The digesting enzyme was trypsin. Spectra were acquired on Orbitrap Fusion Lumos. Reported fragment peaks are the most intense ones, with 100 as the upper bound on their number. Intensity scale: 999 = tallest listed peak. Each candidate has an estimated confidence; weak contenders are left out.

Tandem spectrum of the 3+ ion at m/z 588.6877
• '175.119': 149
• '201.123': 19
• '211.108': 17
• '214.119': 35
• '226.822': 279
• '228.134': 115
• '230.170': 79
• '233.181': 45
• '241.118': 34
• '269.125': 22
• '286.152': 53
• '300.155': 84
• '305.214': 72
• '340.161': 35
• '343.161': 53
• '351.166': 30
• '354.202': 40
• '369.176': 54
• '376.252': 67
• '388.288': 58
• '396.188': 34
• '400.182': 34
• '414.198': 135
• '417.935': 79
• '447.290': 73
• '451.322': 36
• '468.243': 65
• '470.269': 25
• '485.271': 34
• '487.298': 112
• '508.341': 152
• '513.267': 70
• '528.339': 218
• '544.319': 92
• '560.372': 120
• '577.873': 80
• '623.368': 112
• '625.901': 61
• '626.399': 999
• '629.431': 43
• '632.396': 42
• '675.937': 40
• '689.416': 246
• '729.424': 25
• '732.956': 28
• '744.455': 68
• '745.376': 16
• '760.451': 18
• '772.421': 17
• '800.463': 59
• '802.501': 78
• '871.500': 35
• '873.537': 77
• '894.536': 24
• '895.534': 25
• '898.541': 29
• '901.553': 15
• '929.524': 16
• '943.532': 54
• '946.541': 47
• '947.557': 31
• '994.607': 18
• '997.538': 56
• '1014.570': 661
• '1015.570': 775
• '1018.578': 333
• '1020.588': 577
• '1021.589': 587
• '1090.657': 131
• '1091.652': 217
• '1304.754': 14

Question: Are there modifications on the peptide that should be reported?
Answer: Yes, the peptide carries a TMTpro tag on K8 and a TMTpro tag on K11.

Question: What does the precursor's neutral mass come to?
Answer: Take the m/z, subtract 1.00728, multiply what remains by 3, and you get 1763.041 Da.

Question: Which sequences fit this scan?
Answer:
- ADLNVPVK(tmtpro)DGK(tmtpro) | confident

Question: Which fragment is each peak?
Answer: y1 +K(tmtpro) = 451.322, y2 +G = 508.341, y3 +D = 623.368, y4²⁺ +K(tmtpro) = 528.339, y5²⁺ +V = 577.873, y6²⁺ +P = 626.399, y7²⁺ +V = 675.937, y8²⁺ +N = 732.956, b3 +ADL = 300.155, b4 +N = 414.198, b5 +V = 513.267, b4-H2O = 396.188, a5 = 485.271, DLN internal = 343.161, PVK(tmtpro) internal = 629.431, PVK(tmtpro)D internal = 744.455, whole tag = 305.214

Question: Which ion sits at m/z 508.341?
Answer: The ion y2 gives the peak at m/z 508.341; it corresponds to the last 2 residues (GK), charge 1+.

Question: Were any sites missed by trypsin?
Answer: 1, on the C-terminal side of K8.

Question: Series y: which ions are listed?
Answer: y1, y2, y3, y4, y5, y6, y7 and y8.

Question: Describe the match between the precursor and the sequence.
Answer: The computed m/z is 588.6886; the error is therefore -1.4 ppm.